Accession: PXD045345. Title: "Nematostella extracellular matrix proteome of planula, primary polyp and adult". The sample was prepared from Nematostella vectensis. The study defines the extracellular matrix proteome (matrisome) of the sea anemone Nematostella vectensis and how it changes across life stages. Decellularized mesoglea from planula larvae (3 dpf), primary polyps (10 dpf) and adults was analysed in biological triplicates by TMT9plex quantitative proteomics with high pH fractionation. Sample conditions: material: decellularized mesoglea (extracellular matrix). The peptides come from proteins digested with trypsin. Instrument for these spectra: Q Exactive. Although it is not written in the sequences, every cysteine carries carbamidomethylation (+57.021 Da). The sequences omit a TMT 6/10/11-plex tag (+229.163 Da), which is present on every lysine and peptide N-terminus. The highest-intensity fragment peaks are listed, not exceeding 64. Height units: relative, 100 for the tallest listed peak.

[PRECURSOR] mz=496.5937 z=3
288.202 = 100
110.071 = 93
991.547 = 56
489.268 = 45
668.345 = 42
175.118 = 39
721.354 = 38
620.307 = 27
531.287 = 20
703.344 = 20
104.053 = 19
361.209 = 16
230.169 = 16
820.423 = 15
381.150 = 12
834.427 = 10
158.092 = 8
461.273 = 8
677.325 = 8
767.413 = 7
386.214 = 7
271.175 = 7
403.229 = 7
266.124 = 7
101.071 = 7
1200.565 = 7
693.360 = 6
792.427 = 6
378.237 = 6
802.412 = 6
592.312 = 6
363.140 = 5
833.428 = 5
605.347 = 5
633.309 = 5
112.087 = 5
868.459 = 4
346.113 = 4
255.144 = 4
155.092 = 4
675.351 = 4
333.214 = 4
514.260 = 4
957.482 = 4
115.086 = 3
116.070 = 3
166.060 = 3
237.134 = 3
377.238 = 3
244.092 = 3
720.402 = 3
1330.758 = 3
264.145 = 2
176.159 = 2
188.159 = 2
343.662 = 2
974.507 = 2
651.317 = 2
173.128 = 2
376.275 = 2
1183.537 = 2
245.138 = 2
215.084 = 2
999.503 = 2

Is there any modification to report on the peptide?
None to report.

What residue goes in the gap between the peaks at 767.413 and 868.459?
The distance between the peaks is 101.046, which fits the residue mass of threonine (T), 101.048.

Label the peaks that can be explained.
101.07 Q immonium; 104.05 M immonium; 110.07 H immonium; 112.09 R-NH3 immonium; 158.09 y1-NH3; 175.12 y1; 230.17 tag ion; 237.13 internal-VH; 244.09 internal-QD; 266.12 internal-HQ; 271.18 y2-NH3; 288.20 y2; 333.21 a1; 361.21 b1; 381.15 internal-HQD; 403.23 y3; 461.27 a2; 489.27 b2; 514.26 y4-NH3; 531.29 y4; 592.31 a3; 620.31 b3; 651.32 y5-NH3; 668.35 y5; 693.36 a4; 703.34 b4-H2O; 721.35 b4; 767.41 y6; 792.43 a5; 802.41 b5-H2O; 820.42 b5; 868.46 y7; 957.48 b6; 999.50 y8; 1183.54 b8-NH3; 1200.57 b8

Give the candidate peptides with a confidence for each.
MQMTVHQDIR (confidence 99%)

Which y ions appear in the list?
y1, y2, y3, y4, y5, y6, y7 and y8.